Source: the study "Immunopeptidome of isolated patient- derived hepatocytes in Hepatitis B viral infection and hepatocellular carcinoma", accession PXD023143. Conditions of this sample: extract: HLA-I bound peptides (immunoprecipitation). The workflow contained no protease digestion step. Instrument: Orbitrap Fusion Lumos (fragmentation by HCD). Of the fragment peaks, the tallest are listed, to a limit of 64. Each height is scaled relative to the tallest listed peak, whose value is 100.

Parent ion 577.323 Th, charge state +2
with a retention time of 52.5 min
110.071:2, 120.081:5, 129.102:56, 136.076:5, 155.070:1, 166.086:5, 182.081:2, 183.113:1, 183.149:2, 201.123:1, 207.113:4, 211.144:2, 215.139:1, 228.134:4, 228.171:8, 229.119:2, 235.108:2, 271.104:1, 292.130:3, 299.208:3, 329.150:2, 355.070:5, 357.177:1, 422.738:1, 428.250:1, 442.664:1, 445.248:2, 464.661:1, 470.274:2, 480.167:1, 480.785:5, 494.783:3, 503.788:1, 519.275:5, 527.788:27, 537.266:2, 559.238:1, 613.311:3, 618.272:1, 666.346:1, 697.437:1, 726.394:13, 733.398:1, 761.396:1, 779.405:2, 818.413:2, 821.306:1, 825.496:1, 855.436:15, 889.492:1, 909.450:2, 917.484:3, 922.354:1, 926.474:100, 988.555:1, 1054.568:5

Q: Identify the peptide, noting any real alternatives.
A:
  VKAELRQYF [confident]

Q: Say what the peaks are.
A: 120.081 is Imm-F | 136.076 is Imm-Y | 166.086 is y1 | 211.144 is b2-NH3 | 228.171 is b2 | 292.130 is internal QY | 299.208 is b3 | 329.150 is y2 | 428.250 is b4 | 470.274 is internal AELR | 494.783 is b8²⁺ | 519.275 is y8-NH3²⁺ | 527.788 is y8²⁺ | 613.311 is y4 | 697.437 is b6 | 726.394 is y5 | 825.496 is b7 | 855.436 is y6 | 909.450 is y7-NH3 | 926.474 is y7 | 988.555 is b8 | 1054.568 is y8

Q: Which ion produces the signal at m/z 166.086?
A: Peak m/z 166.086 -> y1: the last residue (F), charge 1+.

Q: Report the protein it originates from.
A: Serine/threonine-protein phosphatase 2A 65 kDa regulatory subunit A alpha isoform (PPP2R1A, P30153), residues 162 to 170.

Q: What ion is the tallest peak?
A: That's y7 at m/z 926.474, in other words the last 7 residues (AELRQYF), charge 1+.

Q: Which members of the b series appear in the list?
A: b2, b3, b4, b6, b7 and b8.